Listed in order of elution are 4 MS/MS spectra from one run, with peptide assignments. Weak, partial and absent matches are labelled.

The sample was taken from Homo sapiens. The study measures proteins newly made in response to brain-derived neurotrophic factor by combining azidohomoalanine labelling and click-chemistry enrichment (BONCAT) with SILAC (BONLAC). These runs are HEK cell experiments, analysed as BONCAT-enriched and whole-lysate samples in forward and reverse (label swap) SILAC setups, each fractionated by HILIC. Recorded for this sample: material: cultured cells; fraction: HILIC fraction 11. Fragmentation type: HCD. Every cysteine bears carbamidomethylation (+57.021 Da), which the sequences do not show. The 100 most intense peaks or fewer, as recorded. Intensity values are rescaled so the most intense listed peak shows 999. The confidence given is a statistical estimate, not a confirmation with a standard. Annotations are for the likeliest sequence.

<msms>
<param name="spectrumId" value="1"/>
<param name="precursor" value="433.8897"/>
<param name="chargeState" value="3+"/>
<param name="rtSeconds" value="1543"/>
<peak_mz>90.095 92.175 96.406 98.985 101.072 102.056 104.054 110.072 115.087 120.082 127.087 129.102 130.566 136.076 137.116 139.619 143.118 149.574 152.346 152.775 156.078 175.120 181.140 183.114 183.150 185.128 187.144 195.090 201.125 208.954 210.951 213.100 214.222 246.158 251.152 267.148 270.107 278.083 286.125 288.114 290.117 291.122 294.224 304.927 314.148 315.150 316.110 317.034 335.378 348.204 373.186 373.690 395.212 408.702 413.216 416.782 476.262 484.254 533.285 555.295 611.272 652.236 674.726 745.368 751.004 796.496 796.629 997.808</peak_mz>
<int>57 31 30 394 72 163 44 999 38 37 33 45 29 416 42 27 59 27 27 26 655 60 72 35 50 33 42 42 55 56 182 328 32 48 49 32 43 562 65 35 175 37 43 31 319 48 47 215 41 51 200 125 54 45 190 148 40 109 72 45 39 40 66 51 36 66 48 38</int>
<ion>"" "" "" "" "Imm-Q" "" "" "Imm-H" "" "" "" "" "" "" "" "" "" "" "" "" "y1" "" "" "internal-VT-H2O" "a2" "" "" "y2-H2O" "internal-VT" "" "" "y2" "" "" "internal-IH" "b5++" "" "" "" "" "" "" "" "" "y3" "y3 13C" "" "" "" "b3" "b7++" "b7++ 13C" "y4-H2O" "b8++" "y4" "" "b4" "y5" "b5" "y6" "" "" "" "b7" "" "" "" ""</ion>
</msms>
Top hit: PIHQGPDAAVTGH, almost certain, 99%

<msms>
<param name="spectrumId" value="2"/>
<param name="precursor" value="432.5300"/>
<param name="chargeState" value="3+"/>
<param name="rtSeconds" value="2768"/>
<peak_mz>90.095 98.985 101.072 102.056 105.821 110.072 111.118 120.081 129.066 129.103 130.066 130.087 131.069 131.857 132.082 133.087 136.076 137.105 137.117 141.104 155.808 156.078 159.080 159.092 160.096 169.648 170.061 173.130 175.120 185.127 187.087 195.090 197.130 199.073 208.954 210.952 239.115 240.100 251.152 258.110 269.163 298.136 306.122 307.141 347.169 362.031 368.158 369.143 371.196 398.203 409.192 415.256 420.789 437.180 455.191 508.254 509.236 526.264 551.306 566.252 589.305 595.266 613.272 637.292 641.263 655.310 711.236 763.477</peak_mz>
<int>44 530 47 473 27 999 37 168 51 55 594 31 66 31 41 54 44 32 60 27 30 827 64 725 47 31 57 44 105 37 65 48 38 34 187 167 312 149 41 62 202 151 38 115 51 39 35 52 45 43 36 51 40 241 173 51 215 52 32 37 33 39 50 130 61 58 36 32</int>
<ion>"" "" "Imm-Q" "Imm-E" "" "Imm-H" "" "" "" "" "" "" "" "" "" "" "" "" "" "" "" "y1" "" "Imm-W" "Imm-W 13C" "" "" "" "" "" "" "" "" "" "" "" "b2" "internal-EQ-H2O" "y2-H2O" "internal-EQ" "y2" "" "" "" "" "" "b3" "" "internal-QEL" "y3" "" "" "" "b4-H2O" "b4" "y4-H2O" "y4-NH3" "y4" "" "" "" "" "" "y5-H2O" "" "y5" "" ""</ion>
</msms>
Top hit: HTESWEQELH, almost certain, 99%

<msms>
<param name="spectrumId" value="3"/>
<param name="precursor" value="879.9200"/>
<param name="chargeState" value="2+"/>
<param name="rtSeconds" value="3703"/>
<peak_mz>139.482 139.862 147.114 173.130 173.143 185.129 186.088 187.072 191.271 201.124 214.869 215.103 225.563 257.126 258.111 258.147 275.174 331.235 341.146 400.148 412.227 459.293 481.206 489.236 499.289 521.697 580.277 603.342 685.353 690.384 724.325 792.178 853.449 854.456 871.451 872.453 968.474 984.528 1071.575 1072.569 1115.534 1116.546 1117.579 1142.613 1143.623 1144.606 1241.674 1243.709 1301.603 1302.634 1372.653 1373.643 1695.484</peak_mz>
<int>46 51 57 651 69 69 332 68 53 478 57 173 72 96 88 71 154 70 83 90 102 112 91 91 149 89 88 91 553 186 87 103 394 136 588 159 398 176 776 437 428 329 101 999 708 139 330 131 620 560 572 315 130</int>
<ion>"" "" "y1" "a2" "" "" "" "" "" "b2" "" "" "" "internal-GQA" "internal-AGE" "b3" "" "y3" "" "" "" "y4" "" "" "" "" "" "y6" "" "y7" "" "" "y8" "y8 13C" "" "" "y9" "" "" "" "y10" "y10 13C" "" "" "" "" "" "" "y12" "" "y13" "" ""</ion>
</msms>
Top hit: SIGQAGEFDYSGSQAIK as its M+1 isotope, about even, 45%; else SIGQ[Deamidated]AGEFDYSGSQAIK, about even, 45%
Either deamidation, or the instrument picked a heavier isotope.

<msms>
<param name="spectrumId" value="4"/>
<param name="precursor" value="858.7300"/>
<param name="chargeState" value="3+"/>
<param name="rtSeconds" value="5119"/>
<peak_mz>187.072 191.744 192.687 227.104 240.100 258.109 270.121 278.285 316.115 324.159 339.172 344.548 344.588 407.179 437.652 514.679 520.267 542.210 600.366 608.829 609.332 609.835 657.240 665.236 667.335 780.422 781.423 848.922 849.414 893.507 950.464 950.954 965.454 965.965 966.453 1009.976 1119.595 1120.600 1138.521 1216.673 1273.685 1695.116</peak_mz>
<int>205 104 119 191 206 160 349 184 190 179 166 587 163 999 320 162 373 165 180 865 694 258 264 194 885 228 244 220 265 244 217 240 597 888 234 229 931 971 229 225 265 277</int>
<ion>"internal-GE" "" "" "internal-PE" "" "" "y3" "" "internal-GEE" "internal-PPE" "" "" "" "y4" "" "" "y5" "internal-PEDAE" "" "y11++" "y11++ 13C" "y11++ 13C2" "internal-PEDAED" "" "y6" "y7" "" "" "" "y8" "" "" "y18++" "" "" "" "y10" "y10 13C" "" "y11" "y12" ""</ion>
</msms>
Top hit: IGEEQ[Deamidated]SPEDAEDGPPELLFIHGGH, more likely than not, 75%; else IGEEQSPEDAEDGPPELLFIHGGH as its M+1 isotope, less likely, 10%
Either deamidation, or the instrument picked a heavier isotope.